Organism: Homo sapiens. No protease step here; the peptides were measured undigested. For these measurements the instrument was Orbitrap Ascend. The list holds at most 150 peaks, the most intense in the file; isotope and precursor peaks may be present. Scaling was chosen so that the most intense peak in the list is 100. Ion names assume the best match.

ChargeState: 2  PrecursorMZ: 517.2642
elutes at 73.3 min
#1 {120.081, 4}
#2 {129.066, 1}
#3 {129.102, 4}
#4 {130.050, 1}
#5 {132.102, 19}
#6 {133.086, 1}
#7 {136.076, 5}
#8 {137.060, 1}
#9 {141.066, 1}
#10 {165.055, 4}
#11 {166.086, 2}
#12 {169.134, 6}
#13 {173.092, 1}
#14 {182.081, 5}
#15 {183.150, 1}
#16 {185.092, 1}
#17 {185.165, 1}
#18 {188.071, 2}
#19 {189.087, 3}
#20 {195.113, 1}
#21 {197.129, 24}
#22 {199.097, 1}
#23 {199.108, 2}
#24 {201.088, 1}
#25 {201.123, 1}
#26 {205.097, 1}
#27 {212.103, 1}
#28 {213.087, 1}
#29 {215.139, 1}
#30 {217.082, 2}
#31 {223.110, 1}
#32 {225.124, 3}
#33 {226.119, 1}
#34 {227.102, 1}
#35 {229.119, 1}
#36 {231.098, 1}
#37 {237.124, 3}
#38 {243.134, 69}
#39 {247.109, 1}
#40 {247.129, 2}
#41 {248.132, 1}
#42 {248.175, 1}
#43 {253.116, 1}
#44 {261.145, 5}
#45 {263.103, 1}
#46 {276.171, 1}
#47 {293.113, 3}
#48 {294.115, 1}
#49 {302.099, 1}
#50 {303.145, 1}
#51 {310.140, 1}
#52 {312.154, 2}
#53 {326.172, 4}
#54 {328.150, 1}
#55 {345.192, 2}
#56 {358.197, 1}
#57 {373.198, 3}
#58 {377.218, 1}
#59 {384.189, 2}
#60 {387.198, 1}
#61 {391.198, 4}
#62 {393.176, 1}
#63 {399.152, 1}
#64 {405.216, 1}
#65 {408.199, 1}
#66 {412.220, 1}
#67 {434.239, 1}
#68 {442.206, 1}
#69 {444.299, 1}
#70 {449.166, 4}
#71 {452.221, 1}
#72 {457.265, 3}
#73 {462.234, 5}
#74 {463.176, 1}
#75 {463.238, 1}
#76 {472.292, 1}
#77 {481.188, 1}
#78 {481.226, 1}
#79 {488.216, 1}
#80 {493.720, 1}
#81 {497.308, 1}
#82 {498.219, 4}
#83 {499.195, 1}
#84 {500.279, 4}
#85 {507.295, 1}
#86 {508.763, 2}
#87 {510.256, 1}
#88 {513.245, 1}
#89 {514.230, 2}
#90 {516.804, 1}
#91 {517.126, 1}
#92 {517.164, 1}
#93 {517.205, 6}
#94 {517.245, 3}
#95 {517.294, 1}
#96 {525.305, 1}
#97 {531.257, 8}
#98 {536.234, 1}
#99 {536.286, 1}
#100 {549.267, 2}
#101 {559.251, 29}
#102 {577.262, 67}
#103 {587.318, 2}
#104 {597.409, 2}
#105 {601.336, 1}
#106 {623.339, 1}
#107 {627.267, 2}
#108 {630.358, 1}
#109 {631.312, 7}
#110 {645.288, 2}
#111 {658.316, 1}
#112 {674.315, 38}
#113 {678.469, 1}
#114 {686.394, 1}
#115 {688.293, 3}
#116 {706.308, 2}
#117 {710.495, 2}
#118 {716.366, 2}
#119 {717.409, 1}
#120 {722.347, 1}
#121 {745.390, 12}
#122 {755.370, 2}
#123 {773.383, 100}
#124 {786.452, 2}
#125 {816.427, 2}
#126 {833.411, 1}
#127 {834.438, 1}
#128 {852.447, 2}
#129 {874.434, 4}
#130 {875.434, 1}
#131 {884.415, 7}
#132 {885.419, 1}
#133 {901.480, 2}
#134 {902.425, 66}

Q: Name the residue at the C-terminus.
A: L/I, leucine or isoleucine.

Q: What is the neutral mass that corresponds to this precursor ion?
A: The calculation (m/z − 1.00728) × 2 returns 1032.514 Da.

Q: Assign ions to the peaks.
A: Imm-F at 120.081 | y1 at 132.102 | int PV-CO at 169.134 | int DP-CO at 185.092 | int PV at 197.129 | int VE-CO at 201.123 | int DP at 213.087 | b4-NH3++ at 223.110 | int VE at 229.119 | y2-H2O at 243.134 | a2 at 248.175 | y2 at 261.145 | int FD at 263.103 | b2 at 276.171 | int DAD at 302.099 | int DPV at 312.154 | int PVE at 326.172 | b7++ at 387.198 | b3 at 391.198 | int DADP at 399.152 | a4 at 434.239 | int FDAD at 449.166 | y4 at 457.265 | b4 at 462.234 | b4 isotope at 463.238 | a5 at 549.267 | b5-H2O at 559.251 | b5 at 577.262 | b6 at 674.315 | a7 at 745.390 | b7-H2O at 755.370 | b7 at 773.383 | a8 at 874.434 | a8 isotope at 875.434 | b8-H2O at 884.415 | b8-H2O isotope at 885.419 | b8 at 902.425

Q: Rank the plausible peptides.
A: KFDADPVEL
P(correct): 99%
Other contenders: none

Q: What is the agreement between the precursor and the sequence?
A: The theoretical value, m/z 517.2637, yields a relative error of +1.0 ppm.

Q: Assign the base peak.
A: That's b7 at m/z 773.383, in other words the first 7 residues (KFDADPV), charge 1+.